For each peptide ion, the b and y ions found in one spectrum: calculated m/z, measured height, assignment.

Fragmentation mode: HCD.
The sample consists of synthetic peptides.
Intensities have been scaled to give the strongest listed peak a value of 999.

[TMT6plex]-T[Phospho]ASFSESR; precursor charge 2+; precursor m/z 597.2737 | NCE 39
262.151 Th, 999 (y2)
175.119 Th, 320 (y1)
783.363 Th, 190 (y7)
712.326 Th, 150 (y6)
411.184 Th, 120 (b1)
478.226 Th, 90 (y4)
625.294 Th, 90 (y5)
391.194 Th, 30 (y3)
569.253 Th, 30 (b3)
932.396 Th, 30 (b6)
482.221 Th, 20 (b2)
716.322 Th, 20 (b4)

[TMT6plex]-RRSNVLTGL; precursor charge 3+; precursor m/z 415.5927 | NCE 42
372.227 Th, 999 (b4²⁺)
132.102 Th, 789 (y1)
421.762 Th, 358 (b5²⁺)
189.123 Th, 345 (y2)
478.304 Th, 123 (b6²⁺)
315.206 Th, 86 (b3²⁺)
271.690 Th, 62 (b2²⁺)
528.827 Th, 62 (b7²⁺)
386.271 Th, 49 (b1)
743.447 Th, 49 (b4)
842.516 Th, 49 (b5)
557.338 Th, 37 (b8²⁺)

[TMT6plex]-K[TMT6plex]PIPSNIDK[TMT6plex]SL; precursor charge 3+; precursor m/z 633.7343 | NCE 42
399.286 Th, 999 (b3²⁺)
294.218 Th, 749 (b1²⁺)
576.392 Th, 562 (y3)
342.744 Th, 500 (b2²⁺)
587.428 Th, 500 (b1)
548.350 Th, 312 (b6²⁺)
691.419 Th, 312 (y4)
1102.631 Th, 312 (y8)
491.328 Th, 187 (b5²⁺)
662.405 Th, 125 (b8²⁺)
797.565 Th, 125 (b3)
1005.578 Th, 125 (y7)
684.481 Th, 62 (b2)
804.503 Th, 62 (y5)
918.546 Th, 62 (y6)
1095.693 Th, 62 (b6)
1312.767 Th, 62 (y10)

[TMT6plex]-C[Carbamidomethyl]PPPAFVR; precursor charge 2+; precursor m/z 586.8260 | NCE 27
390.201 Th, 999 (b1)
783.451 Th, 549 (y7)
175.119 Th, 280 (y1)
752.396 Th, 100 (b5)
899.465 Th, 90 (b6)
274.187 Th, 70 (y2)
998.533 Th, 60 (b7)
392.229 Th, 50 (y7²⁺)
686.398 Th, 40 (y6)
487.254 Th, 30 (b2)
589.346 Th, 20 (y5)
343.703 Th, 10 (y6²⁺)

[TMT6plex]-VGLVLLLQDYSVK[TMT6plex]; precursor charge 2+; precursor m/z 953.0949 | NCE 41
499.344 Th, 999 (b3)
598.413 Th, 929 (b4)
711.497 Th, 739 (b5)
386.260 Th, 609 (b2)
376.276 Th, 559 (y1)
824.581 Th, 360 (b6)
725.440 Th, 350 (y4)
329.239 Th, 310 (b1)
562.376 Th, 240 (y3)
475.344 Th, 210 (y2)
840.466 Th, 120 (y5)
937.665 Th, 100 (b7)
968.525 Th, 100 (y6)
1081.609 Th, 100 (y7)
1180.750 Th, 80 (b9)
1194.693 Th, 60 (y8)
1307.777 Th, 40 (y9)
1065.723 Th, 30 (b8)
1343.814 Th, 10 (b10)
1406.846 Th, 10 (y10)
1576.951 Th, 10 (y12)

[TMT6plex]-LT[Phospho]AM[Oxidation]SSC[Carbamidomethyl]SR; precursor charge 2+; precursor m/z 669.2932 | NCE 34
343.254 Th, 999 (b1)
814.318 Th, 769 (y7)
175.119 Th, 599 (y1)
596.246 Th, 470 (y5)
524.268 Th, 430 (b2)
509.214 Th, 310 (y4)
262.151 Th, 200 (y2)
595.305 Th, 190 (b3)
743.281 Th, 180 (y6)
742.341 Th, 120 (b4)
422.182 Th, 100 (y3)

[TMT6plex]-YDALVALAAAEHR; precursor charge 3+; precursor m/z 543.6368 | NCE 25
654.332 Th, 999 (y6)
583.295 Th, 909 (y5)
692.382 Th, 729 (b4)
862.487 Th, 679 (b6)
512.258 Th, 490 (y4)
791.450 Th, 390 (b5)
767.416 Th, 320 (y7)
384.212 Th, 280 (y7²⁺)
838.453 Th, 280 (y8)
419.730 Th, 250 (y8²⁺)
327.670 Th, 230 (y6²⁺)
441.220 Th, 180 (y3)
312.178 Th, 170 (y2)
579.298 Th, 170 (b3)
292.151 Th, 120 (y5²⁺)
175.119 Th, 110 (y1)
469.264 Th, 80 (y9²⁺)
975.571 Th, 60 (b7)
727.896 Th, 40 (b12²⁺)
256.632 Th, 30 (y4²⁺)
508.260 Th, 20 (b2)
937.521 Th, 20 (y9)
1046.608 Th, 20 (b8)

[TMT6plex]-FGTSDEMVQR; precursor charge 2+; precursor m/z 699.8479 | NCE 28
662.329 Th, 999 (y5)
737.367 Th, 999 (b5)
866.409 Th, 400 (b6)
997.450 Th, 340 (b7)
1096.518 Th, 330 (b8)
533.286 Th, 320 (y4)
377.239 Th, 290 (b1)
1022.457 Th, 290 (y9)
1224.577 Th, 210 (b9)
303.178 Th, 80 (y2)
434.260 Th, 80 (b2)
535.308 Th, 80 (b3)
864.388 Th, 70 (y7)
622.340 Th, 50 (b4)
402.246 Th, 40 (y3)
965.436 Th, 40 (y8)
777.356 Th, 30 (y6)

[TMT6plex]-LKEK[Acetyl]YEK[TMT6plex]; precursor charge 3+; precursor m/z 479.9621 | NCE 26
668.382 Th, 999 (y3)
505.318 Th, 919 (y2)
376.276 Th, 679 (y1)
385.752 Th, 509 (b4²⁺)
471.349 Th, 370 (b2)
467.284 Th, 220 (b5²⁺)
600.392 Th, 210 (b3)
419.747 Th, 180 (y4²⁺)
770.497 Th, 140 (b4)
334.694 Th, 110 (y3²⁺)
484.269 Th, 100 (y5²⁺)
531.805 Th, 60 (b6²⁺)
838.487 Th, 40 (y4)
300.700 Th, 20 (b3²⁺)